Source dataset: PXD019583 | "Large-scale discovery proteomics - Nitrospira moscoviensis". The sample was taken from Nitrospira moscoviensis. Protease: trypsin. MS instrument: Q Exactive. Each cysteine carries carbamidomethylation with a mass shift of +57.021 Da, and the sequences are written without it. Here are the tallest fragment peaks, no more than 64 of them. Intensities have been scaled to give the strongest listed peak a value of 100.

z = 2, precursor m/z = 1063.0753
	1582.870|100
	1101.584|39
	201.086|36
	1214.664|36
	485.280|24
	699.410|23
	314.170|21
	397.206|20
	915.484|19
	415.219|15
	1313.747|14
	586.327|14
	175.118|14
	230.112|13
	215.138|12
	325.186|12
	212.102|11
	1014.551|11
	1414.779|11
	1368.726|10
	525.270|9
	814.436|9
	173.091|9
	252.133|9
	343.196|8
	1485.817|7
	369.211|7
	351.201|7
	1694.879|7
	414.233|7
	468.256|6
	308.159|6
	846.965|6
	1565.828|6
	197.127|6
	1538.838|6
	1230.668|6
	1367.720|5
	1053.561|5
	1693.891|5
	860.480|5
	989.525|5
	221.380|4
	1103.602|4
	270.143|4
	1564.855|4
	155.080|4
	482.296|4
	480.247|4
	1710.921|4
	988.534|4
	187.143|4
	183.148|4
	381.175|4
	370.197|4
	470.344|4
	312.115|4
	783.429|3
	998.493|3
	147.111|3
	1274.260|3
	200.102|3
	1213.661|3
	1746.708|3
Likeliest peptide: AELTQPATVLSVTDLTPNVR
Conf.: confident, 99%
PTMs: none
Precursor error: -3.1 ppm
Explained intensity: 77%
Cleavages seen: 15 of 19
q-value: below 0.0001
From protein: Putative Ferredoxin reductase (NITMOv2_4316, A0A0K2GJ76)
Stretches of unproven order: A1-E2, T8-V9, P17-V19
Interpreted peaks: 175.118 -> y1 +R, 485.280 -> y4 +PNV, 586.327 -> y5 +T, 699.410 -> y6 +L, 814.436 -> y7 +D, 915.484 -> y8 +T, 1014.551 -> y9 +V, 1101.584 -> y10 +S, 1214.664 -> y11 +L, 1414.779 -> y13 +TV, 1485.817 -> y14 +A, 1582.870 -> y15 +P, 1710.921 -> y16 +Q, 201.086 -> b2 +AE, 314.170 -> b3 +L, 415.219 -> b4 +T, 468.256 -> y4-17, 1564.855 -> y15-18, 783.429 -> y15-17^2, 1693.891 -> y16-17, 846.965 -> y16-18^2, 397.206 -> b4-18, 173.091 -> a2, 187.143 -> LT-28 internal, 197.127 -> LT-18 internal, 212.102 -> PN internal, 215.138 -> LT internal, 230.112 -> TQ internal, 252.133 -> PAT-18 internal, 270.143 -> PAT internal, 325.186 -> LTQ-18 internal, 343.196 -> LTQ internal, 369.211 -> PATV internal, 482.296 -> PATVL internal